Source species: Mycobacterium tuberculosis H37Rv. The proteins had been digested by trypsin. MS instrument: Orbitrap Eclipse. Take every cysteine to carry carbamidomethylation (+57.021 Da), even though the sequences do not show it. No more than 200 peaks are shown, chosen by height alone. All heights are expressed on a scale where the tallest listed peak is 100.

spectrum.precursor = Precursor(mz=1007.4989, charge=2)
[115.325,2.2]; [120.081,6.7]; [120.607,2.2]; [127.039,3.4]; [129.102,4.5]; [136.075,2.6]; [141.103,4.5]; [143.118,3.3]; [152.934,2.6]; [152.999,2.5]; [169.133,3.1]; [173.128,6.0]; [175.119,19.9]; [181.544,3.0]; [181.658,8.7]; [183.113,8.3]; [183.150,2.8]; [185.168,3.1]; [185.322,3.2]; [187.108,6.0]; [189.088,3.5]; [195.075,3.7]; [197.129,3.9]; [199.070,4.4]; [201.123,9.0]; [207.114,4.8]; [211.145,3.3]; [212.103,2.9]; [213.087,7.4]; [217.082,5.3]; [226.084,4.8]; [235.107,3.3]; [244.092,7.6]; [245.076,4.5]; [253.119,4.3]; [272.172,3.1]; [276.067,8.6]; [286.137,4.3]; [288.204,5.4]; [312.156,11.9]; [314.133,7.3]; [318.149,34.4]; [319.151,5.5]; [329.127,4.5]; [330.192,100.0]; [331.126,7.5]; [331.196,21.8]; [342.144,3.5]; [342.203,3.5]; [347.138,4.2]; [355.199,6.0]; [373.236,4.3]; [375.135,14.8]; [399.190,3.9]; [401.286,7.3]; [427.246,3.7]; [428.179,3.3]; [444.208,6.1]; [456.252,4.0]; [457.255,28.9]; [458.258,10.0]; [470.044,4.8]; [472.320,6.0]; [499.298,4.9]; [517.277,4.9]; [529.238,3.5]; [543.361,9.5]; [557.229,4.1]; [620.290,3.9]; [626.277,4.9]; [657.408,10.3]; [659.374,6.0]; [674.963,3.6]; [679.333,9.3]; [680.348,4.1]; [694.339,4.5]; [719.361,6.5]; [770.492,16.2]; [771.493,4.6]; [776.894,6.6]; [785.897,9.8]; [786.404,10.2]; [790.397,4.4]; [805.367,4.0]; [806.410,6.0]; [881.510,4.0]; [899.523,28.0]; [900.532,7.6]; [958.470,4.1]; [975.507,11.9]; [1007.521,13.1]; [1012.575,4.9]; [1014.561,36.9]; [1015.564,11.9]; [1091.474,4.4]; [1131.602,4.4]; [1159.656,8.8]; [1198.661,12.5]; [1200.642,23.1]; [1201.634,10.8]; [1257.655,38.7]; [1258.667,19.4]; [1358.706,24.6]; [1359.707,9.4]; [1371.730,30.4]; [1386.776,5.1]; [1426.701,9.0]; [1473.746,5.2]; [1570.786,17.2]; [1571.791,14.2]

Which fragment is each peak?
a2 at 173.128 | y1 at 175.119 | b2-H2O at 183.113 | b2 at 201.123 | y2 at 288.204 | b3-H2O at 312.156 | PDT internal at 314.133 | SEN internal at 331.126 | y3 at 401.286 | SENP internal at 428.179 | b4 at 444.208 | y4 at 472.320 | y5 at 543.361 | y6 at 657.408 | y7 at 770.492 | y7 M+1 at 771.493 | y14-H2O++ at 776.894 | y14++ at 785.897 | y14++ M+1 at 786.404 | y8-H2O at 881.510 | y8 at 899.523 | y8 M+1 at 900.532 | y9 at 1014.561 | y9 M+1 at 1015.564 | y10 at 1200.642 | y11 at 1257.655 | y11 M+1 at 1258.667 | y12 at 1358.706 | y12 M+1 at 1359.707 | y13 at 1473.746 | y14 at 1570.786 | y14 M+1 at 1571.791

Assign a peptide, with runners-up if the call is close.
LSENPDTGWDELNAALLR
Estimated probability: 0.99

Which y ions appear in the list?
y1, y2, y3, y4, y5, y6, y7, y8, y9, y10, y11, y12, y13 and y14.

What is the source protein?
Bifunctional glutamine synthetase adenylyltransferase/adenylyl-removing enzyme (glnE, P9WN27), residues 66 to 83.